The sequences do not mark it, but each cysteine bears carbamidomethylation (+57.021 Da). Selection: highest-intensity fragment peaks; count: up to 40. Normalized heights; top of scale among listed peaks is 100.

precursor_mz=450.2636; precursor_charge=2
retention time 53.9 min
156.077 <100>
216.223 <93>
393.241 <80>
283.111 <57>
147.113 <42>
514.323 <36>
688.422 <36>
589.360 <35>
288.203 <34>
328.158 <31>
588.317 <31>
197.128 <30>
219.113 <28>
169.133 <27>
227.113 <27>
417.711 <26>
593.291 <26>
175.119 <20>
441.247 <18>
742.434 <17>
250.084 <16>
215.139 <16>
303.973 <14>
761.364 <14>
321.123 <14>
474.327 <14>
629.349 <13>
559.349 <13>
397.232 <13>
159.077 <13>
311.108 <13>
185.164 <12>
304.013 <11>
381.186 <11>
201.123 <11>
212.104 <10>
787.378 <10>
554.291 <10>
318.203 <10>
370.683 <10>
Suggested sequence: GGPVDLTLK
Estimated confidence: very high, 99%
Modifications: none | Chemical formula: C40H70N10O13 | Theoretical neutral mass: 898.5124 Da | Bond coverage: 5 of 8 | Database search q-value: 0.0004 | From protein: Inhibitor of nuclear factor kappa-B kinase subunit alpha (CHUK, Q95KV1) | Position in protein: 288-296 | Protein's organism: Bos taurus | Measured neutral mass: 898.513 Da
What each peak is:
  147.113 y1
  212.104 b3
  393.241 y7^2+
  474.327 y4
  589.360 y5
  688.422 y6

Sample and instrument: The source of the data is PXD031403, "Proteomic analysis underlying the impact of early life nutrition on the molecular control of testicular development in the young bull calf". The sample is from Bos taurus. Experimental condition: material: testes parenchyma. Peptides were produced with trypsin as the protease. Mass spectrometer Q Exactive, fragmentation HCD.